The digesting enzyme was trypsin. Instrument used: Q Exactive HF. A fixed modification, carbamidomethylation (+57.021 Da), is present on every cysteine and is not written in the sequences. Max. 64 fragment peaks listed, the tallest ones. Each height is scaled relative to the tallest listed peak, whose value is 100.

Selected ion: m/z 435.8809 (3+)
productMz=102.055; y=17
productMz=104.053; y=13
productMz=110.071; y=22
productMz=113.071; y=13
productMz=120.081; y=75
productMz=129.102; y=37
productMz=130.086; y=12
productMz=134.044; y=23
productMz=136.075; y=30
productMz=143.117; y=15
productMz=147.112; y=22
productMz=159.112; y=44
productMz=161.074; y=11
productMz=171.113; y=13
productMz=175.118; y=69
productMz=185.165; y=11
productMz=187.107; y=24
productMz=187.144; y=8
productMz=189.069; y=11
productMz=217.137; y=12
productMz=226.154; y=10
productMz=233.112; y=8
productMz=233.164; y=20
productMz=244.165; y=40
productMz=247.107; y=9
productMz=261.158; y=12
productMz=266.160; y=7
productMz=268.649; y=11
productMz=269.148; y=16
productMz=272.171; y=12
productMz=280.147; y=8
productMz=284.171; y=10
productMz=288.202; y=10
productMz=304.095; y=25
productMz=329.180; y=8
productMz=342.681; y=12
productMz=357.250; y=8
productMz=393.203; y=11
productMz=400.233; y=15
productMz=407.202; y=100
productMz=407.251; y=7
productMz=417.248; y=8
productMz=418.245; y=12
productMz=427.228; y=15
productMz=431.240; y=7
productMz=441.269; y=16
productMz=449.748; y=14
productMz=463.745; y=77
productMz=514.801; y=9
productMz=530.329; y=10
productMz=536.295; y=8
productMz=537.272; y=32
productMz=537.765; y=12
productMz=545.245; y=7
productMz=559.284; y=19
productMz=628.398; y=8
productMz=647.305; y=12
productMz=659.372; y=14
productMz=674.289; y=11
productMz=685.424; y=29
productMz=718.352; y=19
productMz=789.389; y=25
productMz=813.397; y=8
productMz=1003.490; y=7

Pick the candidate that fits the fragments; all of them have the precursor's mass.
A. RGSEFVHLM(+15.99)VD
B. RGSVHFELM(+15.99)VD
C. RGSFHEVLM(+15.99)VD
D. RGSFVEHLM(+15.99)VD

B, which is RGSVHFELM(+15.99)VD. Totals of matched b and y ions: 6 for A, 8 for B, 6 for C and 6 for D.

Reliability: high
Peak annotations: 407.202 is b7++, 463.745 is b8++, 120.081 is immonium F, 134.044 is y1, 110.071 is immonium H, 102.055 is immonium E, 269.148 is b5++, 400.233 is b4, 104.053 is immonium M, 342.681 is b6++, 813.397 is b7, 233.112 is y2